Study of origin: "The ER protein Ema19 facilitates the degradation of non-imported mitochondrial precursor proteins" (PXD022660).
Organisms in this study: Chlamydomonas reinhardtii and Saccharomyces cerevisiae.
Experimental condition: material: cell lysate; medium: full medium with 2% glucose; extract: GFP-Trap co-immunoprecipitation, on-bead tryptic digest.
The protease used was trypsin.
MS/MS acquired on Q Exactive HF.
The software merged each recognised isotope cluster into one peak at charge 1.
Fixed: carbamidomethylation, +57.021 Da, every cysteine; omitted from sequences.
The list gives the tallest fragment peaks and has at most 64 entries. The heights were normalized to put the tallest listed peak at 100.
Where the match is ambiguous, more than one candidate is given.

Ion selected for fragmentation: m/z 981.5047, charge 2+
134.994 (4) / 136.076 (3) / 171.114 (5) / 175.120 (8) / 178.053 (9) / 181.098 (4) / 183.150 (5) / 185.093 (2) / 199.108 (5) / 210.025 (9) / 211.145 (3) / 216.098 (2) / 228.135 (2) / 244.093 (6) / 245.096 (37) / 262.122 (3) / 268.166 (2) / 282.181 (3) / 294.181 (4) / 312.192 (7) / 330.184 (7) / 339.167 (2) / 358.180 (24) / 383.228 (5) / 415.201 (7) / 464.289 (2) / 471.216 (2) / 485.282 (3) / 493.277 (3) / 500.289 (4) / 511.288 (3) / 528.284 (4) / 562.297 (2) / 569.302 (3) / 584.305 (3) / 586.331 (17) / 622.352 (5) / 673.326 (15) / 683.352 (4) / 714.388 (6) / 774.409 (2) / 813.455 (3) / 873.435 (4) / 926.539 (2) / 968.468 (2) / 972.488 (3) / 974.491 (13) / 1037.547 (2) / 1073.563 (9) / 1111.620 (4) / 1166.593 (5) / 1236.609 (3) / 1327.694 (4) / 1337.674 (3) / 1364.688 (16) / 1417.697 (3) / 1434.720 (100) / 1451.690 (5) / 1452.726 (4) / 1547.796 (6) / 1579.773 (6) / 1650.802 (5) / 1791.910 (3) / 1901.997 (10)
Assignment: GLPM[Oxidation]IPTYVTSLPNGTER 75%; or none of these 25%
Precursor neutral mass: 1960.995 Da
Identified fragments:
mz,ion
136.076,Imm-Y
171.114,b2
175.120,y1
181.098,PT-H2O internal
183.150,LP-CO internal
199.108,PT internal
211.145,LP internal
245.096,PM[Oxidation] internal
268.166,b3
294.181,IPT-H2O internal
312.192,IPT internal
358.180,LPM[Oxidation] internal
415.201,b4
464.289,b5-CH4SO
500.289,a5
528.284,b5
673.326,y6
774.409,y14++
873.435,y8
972.488,p-H2O++
974.491,y9
1073.563,y10
1236.609,y11
1337.674,y12
1417.697,y13-NH3
1434.720,y13
1547.796,y14
1791.910,y16